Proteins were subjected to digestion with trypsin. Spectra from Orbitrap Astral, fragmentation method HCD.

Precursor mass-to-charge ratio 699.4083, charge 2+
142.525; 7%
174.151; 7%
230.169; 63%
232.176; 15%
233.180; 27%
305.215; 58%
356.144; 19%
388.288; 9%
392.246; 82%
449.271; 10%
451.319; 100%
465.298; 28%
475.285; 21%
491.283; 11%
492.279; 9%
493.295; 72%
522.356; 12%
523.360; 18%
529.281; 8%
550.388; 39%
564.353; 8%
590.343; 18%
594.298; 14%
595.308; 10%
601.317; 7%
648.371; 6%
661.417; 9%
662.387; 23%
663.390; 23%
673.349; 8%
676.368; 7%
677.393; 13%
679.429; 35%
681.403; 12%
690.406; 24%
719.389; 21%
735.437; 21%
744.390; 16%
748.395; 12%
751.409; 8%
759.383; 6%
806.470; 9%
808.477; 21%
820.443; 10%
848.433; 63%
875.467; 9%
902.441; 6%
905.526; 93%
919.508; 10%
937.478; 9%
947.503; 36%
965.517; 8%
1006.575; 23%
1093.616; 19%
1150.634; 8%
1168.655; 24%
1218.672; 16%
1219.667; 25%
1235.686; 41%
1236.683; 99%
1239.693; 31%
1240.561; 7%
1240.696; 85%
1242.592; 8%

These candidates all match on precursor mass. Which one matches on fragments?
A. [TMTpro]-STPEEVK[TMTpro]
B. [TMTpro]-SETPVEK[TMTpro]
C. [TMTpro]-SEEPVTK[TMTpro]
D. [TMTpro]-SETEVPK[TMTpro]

(A)

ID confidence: 99%
Identified fragments:
y1	451.319
y2	550.388
y3	679.429
y4	808.477
y5	905.526
y6	1006.575
b1	392.246
b2	493.295
b3	590.343
b4	719.389
b5	848.433
b6	947.503
y3-H2O	661.417
b2-H2O	475.285
a2	465.298
a5	820.443
a6	919.508
prec-H2O++	690.406
int PEE	356.144
whole tag	305.215